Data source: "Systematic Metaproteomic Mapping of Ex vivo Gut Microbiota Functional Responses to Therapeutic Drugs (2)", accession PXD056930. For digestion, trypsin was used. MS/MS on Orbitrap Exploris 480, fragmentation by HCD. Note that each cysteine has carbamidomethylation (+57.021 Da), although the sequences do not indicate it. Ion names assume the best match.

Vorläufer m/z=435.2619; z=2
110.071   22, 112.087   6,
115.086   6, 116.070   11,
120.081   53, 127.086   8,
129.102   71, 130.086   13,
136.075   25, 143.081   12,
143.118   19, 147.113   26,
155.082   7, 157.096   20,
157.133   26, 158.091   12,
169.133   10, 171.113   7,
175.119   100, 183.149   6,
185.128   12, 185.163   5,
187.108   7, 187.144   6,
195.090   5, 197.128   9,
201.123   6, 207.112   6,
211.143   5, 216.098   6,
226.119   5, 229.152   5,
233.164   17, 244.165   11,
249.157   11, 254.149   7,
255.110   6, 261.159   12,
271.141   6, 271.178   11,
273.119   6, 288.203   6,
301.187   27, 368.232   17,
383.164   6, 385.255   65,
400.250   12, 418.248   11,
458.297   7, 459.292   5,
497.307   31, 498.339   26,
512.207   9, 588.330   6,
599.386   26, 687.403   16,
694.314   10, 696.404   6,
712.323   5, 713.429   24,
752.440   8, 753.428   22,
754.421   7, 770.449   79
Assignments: 175.119 y1 | 288.203 y2 | 385.255 y3 | 498.339 y4 | 599.386 y5 | 713.429 y6 | 770.449 y7 | 157.096 b2 | 271.141 b3 | 158.091 y1-NH3 | 271.178 y2-NH3 | 368.232 y3-NH3 | 696.404 y6-NH3 | 752.440 y7-H2O | 753.428 y7-NH3 | 129.102 a2 | 183.149 internal-LP-CO | 211.143 internal-LP | 216.098 internal-NT | 255.110 internal-GNT-H2O | 273.119 internal-GNT | 112.087 immonium R-NH3
Best match: VGNTLPLR
Confidence: 0.99
Modified residues: none | Calculated monoisotopic mass: 868.5131 Da | Precursor error: -4.4 ppm | Bonds covered: 7 of 7 | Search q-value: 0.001 | Neutral mass: 868.509 Da